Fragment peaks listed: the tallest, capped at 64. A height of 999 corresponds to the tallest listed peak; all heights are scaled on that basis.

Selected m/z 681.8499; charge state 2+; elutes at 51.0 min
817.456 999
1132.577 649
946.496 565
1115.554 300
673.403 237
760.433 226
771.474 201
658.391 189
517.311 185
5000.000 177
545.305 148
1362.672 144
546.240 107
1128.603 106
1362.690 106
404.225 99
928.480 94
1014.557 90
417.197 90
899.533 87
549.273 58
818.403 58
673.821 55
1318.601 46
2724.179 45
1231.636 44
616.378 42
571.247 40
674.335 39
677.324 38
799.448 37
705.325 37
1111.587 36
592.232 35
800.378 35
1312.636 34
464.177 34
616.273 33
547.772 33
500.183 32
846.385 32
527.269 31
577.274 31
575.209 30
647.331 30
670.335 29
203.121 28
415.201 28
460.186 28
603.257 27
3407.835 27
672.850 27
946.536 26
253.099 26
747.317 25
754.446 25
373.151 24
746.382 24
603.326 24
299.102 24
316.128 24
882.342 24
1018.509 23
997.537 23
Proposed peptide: AYNDQLLQLER (90%)
PTMs: none; Calculated monoisotopic mass: 1361.6939 Da; Error: -6.4 ppm; Bond coverage: 6 of 10; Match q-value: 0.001; Observed mass: 1361.685 Da; Residues the ladder does not order: A1-Y2, Q8-R11
Marked peaks: 464.177 [b4], 545.305 [y4], 575.209 [b5-NH3], 592.232 [b5], 658.391 [y5], 672.850 [prec-H2O++], 677.324 [a6], 705.325 [b6], 754.446 [y6-NH3], 771.474 [y6], 818.403 [b7], 899.533 [y7], 997.537 [y8-NH3], 1014.557 [y8], 1111.587 [y9-NH3], 1128.603 [y9]

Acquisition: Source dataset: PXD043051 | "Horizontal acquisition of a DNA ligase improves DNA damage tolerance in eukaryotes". Organism: Adineta vaga. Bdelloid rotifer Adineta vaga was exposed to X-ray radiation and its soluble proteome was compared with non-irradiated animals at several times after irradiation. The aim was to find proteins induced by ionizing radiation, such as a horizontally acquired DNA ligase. Conditions of this sample: material: whole animal soluble protein extract. Proteins were cut into peptides with trypsin. MS used: timsTOF Pro.